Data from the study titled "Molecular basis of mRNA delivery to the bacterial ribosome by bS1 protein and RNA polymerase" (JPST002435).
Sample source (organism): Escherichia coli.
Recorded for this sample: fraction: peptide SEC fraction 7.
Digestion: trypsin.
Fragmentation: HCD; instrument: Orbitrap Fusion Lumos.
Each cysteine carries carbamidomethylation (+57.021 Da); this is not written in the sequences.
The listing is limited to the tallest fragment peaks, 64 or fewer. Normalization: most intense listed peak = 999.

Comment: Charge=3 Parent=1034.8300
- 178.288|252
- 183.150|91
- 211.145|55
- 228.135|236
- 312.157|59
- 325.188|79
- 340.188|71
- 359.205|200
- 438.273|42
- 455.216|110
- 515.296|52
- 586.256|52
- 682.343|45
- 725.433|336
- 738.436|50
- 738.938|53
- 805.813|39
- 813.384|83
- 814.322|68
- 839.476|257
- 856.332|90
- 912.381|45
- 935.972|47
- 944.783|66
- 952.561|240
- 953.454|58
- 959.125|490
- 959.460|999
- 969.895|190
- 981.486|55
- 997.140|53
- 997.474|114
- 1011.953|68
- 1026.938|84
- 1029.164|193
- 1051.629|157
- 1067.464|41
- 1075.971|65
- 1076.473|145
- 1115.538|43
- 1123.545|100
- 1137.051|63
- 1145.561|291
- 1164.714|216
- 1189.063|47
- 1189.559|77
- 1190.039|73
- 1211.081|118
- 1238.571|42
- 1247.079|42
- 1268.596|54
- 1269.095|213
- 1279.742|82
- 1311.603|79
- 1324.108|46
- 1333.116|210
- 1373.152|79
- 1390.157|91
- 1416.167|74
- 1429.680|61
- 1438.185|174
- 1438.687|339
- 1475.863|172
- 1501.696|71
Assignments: y(3) +PSR = 359.21 | y(5) +GV = 515.30 | y(7) +PL = 725.43 | y(8) +N = 839.48 | y(9) +L = 952.56 | y(10) +V = 1051.63 | y(11) +I = 1164.71 | y(12) +D = 1279.74 | y(14) +PV = 1475.86 | y(14)²⁺ = 738.44 | y(21)²⁺ = 1145.56 | y(22)²⁺ +M = 1211.08 | y(23)²⁺ +D = 1268.60 | y(24)²⁺ +E = 1333.12 | y(26)²⁺ +PI = 1438.19 | y(26)³⁺ = 959.13 | y(27)³⁺ +N = 997.14 | b(2) +IN = 228.14 | b(3) +P = 325.19 | b(4) +I = 438.27 | b(6) +ED = 682.34 | b(7) +M = 813.38 | y(21)-NH3²⁺ = 1137.05 | y(24)-H2O²⁺ = 1324.11 | y(26)-NH3²⁺ = 1429.68 | prec-NH3³⁺ = 1029.16 | int. PI-CO = 183.15 | int. PI = 211.15 | int. PVD = 312.16 | int. PIE = 340.19 | int. PIED = 455.22 | int. PIEDM = 586.26 | y(14)²⁺ 13C = 738.94 | y(26)³⁺ 13C = 959.46 | y(27)³⁺ 13C = 997.47 | y(26)²⁺ 13C = 1438.69
What it could be:
1) INPIEDMPYDENGTPVDIVLNPLGVPSR, carrying a calcium ion in place of two protons (+37.947 Da) at an undetermined site - 90%
From protein: DNA-directed RNA polymerase subunit beta (rpoB, P0A8V4) | Position in protein: 1079-1106 | Neutral mass: 3101.468 Da